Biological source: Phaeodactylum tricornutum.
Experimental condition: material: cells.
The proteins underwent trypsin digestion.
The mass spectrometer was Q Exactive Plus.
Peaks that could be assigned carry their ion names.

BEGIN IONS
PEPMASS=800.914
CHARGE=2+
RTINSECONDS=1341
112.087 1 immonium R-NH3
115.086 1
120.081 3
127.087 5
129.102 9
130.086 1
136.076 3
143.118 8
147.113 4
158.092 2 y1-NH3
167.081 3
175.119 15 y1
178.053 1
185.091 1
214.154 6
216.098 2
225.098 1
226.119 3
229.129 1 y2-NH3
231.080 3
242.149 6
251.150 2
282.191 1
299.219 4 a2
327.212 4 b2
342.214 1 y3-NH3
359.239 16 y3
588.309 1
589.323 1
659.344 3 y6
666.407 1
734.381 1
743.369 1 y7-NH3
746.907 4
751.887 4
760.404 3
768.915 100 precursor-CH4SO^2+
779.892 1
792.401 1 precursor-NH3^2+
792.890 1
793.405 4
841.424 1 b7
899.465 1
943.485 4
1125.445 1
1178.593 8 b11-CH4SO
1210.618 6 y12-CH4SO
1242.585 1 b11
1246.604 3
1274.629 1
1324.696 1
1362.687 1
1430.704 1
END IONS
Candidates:
1) (cam)-RIPQAAM(ox)TNADLAR	doubtful, 35%
Precursor neutral mass: 1599.813 Da